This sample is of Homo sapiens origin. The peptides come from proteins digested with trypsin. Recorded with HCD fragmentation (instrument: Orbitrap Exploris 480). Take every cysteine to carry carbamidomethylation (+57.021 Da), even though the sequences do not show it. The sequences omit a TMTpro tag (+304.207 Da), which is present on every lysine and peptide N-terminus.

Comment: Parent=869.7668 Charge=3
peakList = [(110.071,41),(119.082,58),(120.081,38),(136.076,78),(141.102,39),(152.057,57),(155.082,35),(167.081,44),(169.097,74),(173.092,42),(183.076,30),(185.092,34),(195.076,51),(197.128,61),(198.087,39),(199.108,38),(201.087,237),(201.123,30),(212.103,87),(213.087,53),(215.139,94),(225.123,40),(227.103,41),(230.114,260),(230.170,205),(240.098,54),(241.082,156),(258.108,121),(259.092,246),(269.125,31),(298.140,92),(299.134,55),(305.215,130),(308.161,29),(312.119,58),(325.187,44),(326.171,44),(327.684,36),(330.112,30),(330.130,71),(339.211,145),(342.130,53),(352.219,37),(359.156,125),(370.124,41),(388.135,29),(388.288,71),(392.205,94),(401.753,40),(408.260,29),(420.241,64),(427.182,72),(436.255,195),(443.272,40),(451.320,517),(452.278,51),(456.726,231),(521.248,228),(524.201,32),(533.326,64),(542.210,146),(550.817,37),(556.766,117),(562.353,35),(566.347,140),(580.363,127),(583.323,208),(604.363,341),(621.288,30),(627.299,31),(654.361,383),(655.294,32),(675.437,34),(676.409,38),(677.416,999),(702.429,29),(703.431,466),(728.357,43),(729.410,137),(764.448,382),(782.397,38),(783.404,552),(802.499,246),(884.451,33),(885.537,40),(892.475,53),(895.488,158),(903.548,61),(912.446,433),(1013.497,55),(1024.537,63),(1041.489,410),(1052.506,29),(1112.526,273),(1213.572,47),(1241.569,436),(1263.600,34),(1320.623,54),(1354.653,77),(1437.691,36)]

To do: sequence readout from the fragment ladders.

Precursor m/z 869.7668 at 3+ works out to 2606.279 Da neutral mass.

y series, read from the C-terminus, starting from water plus a proton (19.018):
y1 451.320: +432.302 = K(+304.21)
y2 580.363: +129.043 = E
y3 677.416: +97.053 = P
y4 764.448: +87.032 = S
y5 895.488: +131.040 = M
y6 1024.537: +129.049 = E
How far from the last y ion to MH+? 1582.75 = residues not identified by this step

b ions, from the N-terminus, starting at a proton (1.007):
b1 436.255: +435.248 = M with the terminal +304.21
b2 583.323: +147.068 = F
b3 654.361: +71.038 = A
b4 783.404: +129.043 = E
b5 912.446: +129.042 = E
b6 1041.489: +129.043 = E
b7 1112.526: +71.037 = A
b8 1241.569: +129.043 = E
b9 1354.653: +113.084 = L/I

Given the precursor mass, the b ion at 1354.653 and the y ion at 1024.537 break bonds that are 229.10 apart: tentatively Q + T, order unknown

These singly charged ions give only part of the sequence: MFAEEEAEL[229.10]EMSPEK. Any L could be I.

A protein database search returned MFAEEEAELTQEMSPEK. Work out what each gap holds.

- TQ: calculated 229.106, observed 229.10
Its calculated mass is 2606.274 Da, and the precursor gives 2606.279.

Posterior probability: 0.99
Annotation: {"451.32": "y1", "580.36": "y2", "677.42": "y3", "339.21": "y3²⁺", "764.45": "y4", "895.49": "y5", "1024.54": "y6", "436.26": "b1", "583.32": "b2", "654.36": "b3", "783.40": "b4", "912.45": "b5", "1041.49": "b6", "1112.53": "b7", "1241.57": "b8", "1354.65": "b9", "562.35": "y2-H2O", "1437.69": "b10-H2O", "408.26": "a1", "884.45": "a5", "1013.50": "a6", "1213.57": "a8", "167.08": "int(SP-H2O)", "173.09": "int(AE-CO)", "183.08": "int(AE-H2O)", "185.09": "int(SP)", "197.13": "int(LT-H2O)", "199.11": "int(PE-CO)", "201.09": "int(AE)", "212.10": "int(TQ-H2O)", "215.14": "int(LT)", "227.10": "int(PE)", "230.11": "int(TQ)", "240.10": "int(QE-H2O)", "241.08": "int(EE-H2O)", "258.11": "int(QE)", "259.09": "int(EE)", "312.12": "int(AEE-H2O)", "330.13": "int(AEE)", "359.16": "int(TQE)", "370.12": "int(EEE-H2O)", "388.14": "int(EEE)", "120.08": "immonium F", "305.22": "intact tag"}